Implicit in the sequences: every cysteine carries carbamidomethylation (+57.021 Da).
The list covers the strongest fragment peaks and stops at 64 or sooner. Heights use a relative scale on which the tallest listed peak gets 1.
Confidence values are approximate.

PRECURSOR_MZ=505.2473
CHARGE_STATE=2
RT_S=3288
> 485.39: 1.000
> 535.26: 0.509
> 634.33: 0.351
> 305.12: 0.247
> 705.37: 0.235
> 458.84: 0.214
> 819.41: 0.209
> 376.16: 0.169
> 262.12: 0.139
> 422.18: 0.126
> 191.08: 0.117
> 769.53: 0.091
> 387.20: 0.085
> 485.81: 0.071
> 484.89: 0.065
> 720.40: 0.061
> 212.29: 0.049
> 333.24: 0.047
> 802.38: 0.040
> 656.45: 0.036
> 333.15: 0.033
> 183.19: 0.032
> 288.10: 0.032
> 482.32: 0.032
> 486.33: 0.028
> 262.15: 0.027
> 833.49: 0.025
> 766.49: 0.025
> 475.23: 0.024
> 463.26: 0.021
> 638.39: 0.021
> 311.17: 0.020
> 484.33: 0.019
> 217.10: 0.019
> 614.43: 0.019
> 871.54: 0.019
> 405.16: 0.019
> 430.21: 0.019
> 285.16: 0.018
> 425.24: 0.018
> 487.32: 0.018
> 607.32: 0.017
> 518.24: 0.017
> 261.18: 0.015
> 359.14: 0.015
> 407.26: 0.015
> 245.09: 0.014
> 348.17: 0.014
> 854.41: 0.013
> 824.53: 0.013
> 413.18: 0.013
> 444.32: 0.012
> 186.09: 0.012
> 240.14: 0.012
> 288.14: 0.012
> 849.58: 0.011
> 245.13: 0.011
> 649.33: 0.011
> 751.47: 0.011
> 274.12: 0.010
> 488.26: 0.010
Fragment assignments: 262.15: y2+, 422.18: y3+, 535.26: y4+, 634.33: y5+, 705.37: y6+, 819.41: y7+, 191.08: b1+, 305.12: b2+, 376.16: b3+, 475.23: b4+, 245.13: y2-NH3+, 405.16: y3-NH3+, 518.24: y4-NH3+, 802.38: y7-NH3+, 288.10: b2-NH3+, 359.14: b3-NH3+, 348.17: a3+, 274.12: int. LC, 285.16: int. NAV
Best match: [+43.0058]-FNAVLCSR
Confidence: almost certain, 99%
Mods: carbamylation on the N-terminus; Formula: C42H68N14O13S; Theoretical neutral mass: 1008.4811 Da; Explained intensity: 48%; Bond coverage: 6 of 7; From protein: Annexin A11 (ANXA11, P50995); Location: 379-386; Species: Homo sapiens; Precursor neutral mass: 1008.480 Da; Order not shown by the fragments: S7-R8

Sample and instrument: The sample analysed here came from Homo sapiens. Sample conditions: strain: BT-474; material: cultured breast cancer cells; extract: full proteome, hydrophilic strong anion exchange fractionation; fraction: 1. The protein sample was treated with trypsin for digestion. The experiment used HCD for fragmentation.